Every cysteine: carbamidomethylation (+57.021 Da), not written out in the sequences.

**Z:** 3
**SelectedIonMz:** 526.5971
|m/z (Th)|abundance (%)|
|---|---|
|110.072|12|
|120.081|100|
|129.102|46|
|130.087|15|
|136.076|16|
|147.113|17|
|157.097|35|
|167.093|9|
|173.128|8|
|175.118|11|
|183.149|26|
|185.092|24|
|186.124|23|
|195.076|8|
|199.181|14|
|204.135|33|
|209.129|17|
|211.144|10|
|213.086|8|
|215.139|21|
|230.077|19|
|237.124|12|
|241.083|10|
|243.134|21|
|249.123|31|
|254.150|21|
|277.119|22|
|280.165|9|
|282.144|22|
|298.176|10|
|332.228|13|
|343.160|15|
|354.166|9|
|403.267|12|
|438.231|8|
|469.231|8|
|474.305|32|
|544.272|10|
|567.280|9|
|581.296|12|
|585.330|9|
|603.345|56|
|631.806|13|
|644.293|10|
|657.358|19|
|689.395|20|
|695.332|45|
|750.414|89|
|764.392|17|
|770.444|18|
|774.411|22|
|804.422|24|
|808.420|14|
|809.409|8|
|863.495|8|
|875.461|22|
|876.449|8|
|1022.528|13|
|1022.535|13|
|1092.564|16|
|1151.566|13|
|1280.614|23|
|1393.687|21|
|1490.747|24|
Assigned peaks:
* 147.113 = y1
* 204.135 = y2
* 689.395 = y6
* 804.422 = y7
* 875.461 = y8
* 438.231 = y8^2+
* 1022.528 = y9
* 1151.566 = y10
* 1280.614 = y11
* 1393.687 = y12
* 1490.747 = y13
* 185.092 = b2
* 298.176 = b3
* 129.102 = y1-H2O
* 130.087 = y1-NH3
* 186.124 = y2-H2O
* 567.280 = y10-H2O^2+
* 631.806 = y11-H2O^2+
* 280.165 = b3-H2O
* 157.097 = a2
* 469.231 = int. PLEE
* 120.081 = Imm-F
Best candidate: SPLEEFADTLRDGK, 99%
Modifications: none | Calculated monoisotopic mass: 1576.7733 Da | Intensity explained: 40% | Backbone bonds with an ion: 10 of 13 | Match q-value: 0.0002 | From protein: Small ribosomal subunit protein uS5 (BJF96_g712, A0A2J8FMG1) | Observed mass: 1576.769 Da | Order not fixed by the main ion series: T9-D12

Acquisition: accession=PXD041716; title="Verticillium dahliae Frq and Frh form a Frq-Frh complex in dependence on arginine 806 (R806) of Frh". Sample from Verticillium dahliae JR2. Recorded for this sample: strain: JR2; material: mycelium; medium: simulated xylem medium; time: 2 days; extract: GFP pull-down eluate. The enzyme used for digestion was trypsin. Acquisition instrument: Q Exactive HF. Multiply charged fragments may be listed at their singly charged m/z, since the data were charge-deconvoluted.